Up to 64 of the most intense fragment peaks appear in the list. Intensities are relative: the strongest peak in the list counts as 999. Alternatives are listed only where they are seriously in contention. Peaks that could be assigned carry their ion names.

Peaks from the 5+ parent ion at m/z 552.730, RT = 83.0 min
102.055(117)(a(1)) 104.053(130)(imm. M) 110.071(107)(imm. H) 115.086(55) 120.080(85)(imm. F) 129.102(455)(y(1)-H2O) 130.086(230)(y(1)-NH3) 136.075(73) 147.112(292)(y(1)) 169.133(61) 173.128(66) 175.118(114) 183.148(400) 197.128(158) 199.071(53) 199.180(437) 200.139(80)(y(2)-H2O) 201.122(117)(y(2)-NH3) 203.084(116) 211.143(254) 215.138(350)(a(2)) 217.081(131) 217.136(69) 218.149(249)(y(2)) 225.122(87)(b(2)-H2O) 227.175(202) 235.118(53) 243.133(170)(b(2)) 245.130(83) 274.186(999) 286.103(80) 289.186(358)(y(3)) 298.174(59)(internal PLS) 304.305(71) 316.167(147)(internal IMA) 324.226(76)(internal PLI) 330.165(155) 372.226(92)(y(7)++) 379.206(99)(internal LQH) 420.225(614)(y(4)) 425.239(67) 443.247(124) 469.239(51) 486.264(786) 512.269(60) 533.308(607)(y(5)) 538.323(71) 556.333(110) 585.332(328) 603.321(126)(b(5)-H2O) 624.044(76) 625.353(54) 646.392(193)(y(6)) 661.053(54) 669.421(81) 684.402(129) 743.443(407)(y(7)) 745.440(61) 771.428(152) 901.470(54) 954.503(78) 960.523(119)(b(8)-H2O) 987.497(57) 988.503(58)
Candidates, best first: {"ELLQHPFLKLAKPLSSLTPLIMAAK": "probable"}
Formula: C130H219N31O32S | Calculated monoisotopic mass: 2758.6183 Da | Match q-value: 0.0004 | Protein match: Serine/threonine-protein kinase PAK 2 (PAK2, Q13177) | Residues the ladder does not order: E1-L2, L3-T18

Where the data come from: The biological material was derived from Homo sapiens. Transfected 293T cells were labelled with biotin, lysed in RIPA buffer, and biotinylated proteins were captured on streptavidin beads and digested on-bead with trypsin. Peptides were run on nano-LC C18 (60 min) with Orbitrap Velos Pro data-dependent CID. Recorded for this sample: strain: HEK293T; material: cells, streptavidin pull-down of biotinylated proteins; treatment: biotin; dose: 500 µM biotin; time: 0.5 h biotin labelling; medium: DMEM with 10% fetal bovine serum. The enzyme used for digestion was trypsin. Peptides were fragmented with HCD and the spectra were recorded on LTQ Orbitrap Velos.